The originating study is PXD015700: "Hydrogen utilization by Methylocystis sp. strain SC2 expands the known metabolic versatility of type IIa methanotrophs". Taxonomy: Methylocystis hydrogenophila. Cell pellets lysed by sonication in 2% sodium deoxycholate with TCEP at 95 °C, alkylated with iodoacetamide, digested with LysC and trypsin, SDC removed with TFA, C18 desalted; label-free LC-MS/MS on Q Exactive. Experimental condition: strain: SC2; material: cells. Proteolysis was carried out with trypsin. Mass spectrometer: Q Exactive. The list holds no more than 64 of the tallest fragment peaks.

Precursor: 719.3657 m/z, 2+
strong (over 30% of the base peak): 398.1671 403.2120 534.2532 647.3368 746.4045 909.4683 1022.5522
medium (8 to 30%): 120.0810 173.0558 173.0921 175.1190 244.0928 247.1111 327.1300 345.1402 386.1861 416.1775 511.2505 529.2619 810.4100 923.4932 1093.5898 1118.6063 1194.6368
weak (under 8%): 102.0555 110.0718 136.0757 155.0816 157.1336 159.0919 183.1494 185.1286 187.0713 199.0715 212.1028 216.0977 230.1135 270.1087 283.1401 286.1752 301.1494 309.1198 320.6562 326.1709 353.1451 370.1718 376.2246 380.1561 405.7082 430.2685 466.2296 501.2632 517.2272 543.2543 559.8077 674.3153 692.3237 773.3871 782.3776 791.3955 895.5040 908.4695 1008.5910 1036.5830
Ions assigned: {"y7": 909.4683, "y8": 1022.5522, "y6": 746.4045, "y5": 647.3368, "y4": 534.2532, "y3": 403.2120, "b5-H2O": 398.1671, "y9": 1093.5898, "b4-H2O": 327.1300, "b3": 244.0928, "b2": 173.0558, "b5": 416.1775, "y1": 175.1190, "b6-H2O": 511.2505, "y3-NH3": 386.1861, "y10": 1194.6368, "b4": 345.1402, "internal-AT": 173.0921, "b6": 529.2619, "immonium Y": 136.0757, "b7-H2O": 674.3153, "internal-GAT-H2O": 212.1028, "b8": 791.3955, "b7": 692.3237, "internal-AT-H2O": 155.0816, "internal-TAL": 286.1752, "internal-GAT": 230.1135, "internal-LYV": 376.2246, "a3": 216.0977, "internal-GATA": 301.1494, "internal-AL": 185.1286, "a6": 501.2632, "b8-H2O": 773.3871, "y4-NH3": 517.2272, "internal-AL-CO": 157.1336}
Putative IDs:
#1 DGATALYVLMPMR, probability 99%
Precursor mass error: +0.9 ppm | Explained intensity: 78% | Backbone bonds with an ion: 10 of 12 | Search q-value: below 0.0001 | Measured neutral mass: 1436.717 Da